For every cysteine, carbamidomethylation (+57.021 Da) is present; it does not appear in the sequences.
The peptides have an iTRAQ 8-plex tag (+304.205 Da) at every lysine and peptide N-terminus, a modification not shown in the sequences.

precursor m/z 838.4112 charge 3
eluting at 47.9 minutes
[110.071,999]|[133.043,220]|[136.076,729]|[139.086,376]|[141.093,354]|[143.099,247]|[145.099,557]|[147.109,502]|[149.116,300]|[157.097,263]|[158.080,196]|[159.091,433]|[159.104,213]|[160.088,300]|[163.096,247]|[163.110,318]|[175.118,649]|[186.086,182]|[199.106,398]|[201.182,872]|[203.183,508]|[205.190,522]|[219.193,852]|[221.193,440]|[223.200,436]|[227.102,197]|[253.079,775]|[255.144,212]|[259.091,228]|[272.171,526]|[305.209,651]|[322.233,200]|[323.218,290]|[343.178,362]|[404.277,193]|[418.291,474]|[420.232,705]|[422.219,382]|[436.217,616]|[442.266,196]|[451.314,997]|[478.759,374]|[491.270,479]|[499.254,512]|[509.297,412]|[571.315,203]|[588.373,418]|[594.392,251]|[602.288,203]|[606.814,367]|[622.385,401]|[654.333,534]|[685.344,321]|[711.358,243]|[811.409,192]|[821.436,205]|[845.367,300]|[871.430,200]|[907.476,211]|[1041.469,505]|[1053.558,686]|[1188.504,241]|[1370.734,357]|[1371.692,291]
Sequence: HENWILDLDEVNESNEPR (near certain)
Precursor mass error: -0.8 ppm
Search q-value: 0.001
Species: Penaeus vannamei
Observed mass: 2512.212 Da
Termini: one end was not made by the enzyme
Interpreted peaks: y1 (175.118) | y2 (272.171) | y5 (602.288) | y7 (845.367) | y10 (1188.504) | b1 (442.266) | b2 (571.315) | b3 (685.344) | b3 2+ (343.178) | b4 (871.430) | b4 2+ (436.217) | b7 2+ (606.814) | y2-NH3 (255.144) | H immonium (110.071) | W immonium (159.091) | tag ion (305.209)

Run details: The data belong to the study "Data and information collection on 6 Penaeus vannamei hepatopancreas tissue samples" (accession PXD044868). Organism: Penaeus vannamei. Recorded for this sample: material: hepatopancreas; treatment: white spot syndrome virus infection; time: 12 h post infection. The protease here was trypsin. Instrument used: Q Exactive HF.